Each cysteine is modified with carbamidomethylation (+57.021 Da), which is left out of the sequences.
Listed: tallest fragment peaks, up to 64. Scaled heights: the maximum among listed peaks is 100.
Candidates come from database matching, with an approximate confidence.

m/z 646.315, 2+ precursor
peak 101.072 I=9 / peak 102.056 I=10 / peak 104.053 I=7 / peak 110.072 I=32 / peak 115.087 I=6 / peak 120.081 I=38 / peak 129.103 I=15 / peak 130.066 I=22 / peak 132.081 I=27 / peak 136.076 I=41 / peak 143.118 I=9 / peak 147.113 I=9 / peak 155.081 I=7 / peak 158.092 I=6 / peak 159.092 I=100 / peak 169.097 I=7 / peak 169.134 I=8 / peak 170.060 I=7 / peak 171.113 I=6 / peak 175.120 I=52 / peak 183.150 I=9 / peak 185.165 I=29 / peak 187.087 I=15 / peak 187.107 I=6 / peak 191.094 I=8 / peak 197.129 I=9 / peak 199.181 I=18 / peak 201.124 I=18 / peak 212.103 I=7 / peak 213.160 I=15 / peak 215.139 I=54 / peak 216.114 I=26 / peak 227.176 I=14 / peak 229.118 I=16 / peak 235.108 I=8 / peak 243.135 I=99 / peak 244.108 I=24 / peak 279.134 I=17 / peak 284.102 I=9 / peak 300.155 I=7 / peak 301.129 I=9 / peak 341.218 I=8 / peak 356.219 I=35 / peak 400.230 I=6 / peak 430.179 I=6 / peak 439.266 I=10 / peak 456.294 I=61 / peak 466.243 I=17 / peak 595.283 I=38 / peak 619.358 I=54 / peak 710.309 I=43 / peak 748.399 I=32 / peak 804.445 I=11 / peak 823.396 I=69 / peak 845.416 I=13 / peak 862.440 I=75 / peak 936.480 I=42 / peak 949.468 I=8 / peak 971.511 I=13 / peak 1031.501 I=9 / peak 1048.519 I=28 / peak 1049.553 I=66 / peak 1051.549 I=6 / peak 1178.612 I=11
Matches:
1. GWWNEYPALR (firm)
Modifications: none | Formula: C62H82N16O15 | Calculated monoisotopic mass: 1290.6146 Da | Bonds covered: 6 of 9 | Protein's organism: Streptomyces rimosus | Observed mass: 1290.615 Da | Stretches of unproven order: G1-W2, P7-L9
Fragment matches: 175.120 -> y1, 456.294 -> y4, 619.358 -> y5, 748.399 -> y6, 862.440 -> y7, 1048.519 -> y8, 244.108 -> b2, 430.179 -> b3, 158.092 -> y1-NH3, 439.266 -> y4-NH3, 845.416 -> y7-NH3, 1031.501 -> y8-NH3, 216.114 -> a2, 102.056 -> imm(E), 136.076 -> imm(Y), 159.092 -> imm(W)

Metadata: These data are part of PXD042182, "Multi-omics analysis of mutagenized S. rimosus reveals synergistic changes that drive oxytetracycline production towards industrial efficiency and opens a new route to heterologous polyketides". The material is from Streptomyces rimosus subsp. rimosus. Recorded for this sample: material: cells. The peptides result from digestion with trypsin. The data come from Q Exactive HF. Fragment peaks have been charge-reduced to 1+ wherever their charge could be determined.